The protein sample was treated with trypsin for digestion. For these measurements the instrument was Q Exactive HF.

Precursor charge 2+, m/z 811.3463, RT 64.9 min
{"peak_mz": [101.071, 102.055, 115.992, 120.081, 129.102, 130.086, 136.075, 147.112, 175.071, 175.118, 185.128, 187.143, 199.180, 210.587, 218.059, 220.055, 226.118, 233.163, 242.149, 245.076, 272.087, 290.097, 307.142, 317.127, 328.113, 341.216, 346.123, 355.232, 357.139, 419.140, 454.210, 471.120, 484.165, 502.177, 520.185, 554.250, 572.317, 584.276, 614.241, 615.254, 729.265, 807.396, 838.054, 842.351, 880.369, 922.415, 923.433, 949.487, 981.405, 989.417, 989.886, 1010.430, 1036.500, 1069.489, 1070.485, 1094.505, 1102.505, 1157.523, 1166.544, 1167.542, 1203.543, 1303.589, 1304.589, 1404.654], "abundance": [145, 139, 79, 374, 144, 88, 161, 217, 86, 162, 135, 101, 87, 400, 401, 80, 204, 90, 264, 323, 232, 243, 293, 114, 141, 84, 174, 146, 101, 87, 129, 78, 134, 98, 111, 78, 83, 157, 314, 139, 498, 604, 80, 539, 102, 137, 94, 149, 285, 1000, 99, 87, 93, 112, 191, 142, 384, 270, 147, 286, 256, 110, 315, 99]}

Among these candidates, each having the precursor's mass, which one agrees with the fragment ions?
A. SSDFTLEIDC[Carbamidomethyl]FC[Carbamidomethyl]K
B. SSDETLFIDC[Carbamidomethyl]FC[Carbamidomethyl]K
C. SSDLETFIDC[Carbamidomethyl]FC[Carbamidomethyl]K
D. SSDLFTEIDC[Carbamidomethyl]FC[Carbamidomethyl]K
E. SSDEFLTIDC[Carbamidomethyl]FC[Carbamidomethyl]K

Candidate B. Matched fragment ions of the b and y series: 8 for A, 13 for B, 9 for C, 8 for D and 10 for E.

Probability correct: 0.99
Labelled peaks:
mz,ion
989.42,y7
842.35,y6
729.27,y5
1102.51,y8
120.08,F immonium
245.08,internal DE
614.24,y4
307.14,y2
1203.54,y9
290.10,b3
272.09,b3-H2O
147.11,y1
346.12,internal DET
129.10,y1-H2O
328.11,internal DET-H2O
615.25,b6-H2O
102.06,E immonium
454.21,y3
520.19,b5
502.18,b5-H2O
130.09,y1-NH3
419.14,b4
175.07,b2
Likely interfering peptide: GC[Carbamidomethyl]VFSFDPVGSYER/2 at m/z 810.36, with y1 175.12, b2 218.06, b3 317.13, y7 807.40, y9 1069.49, y11 1303.59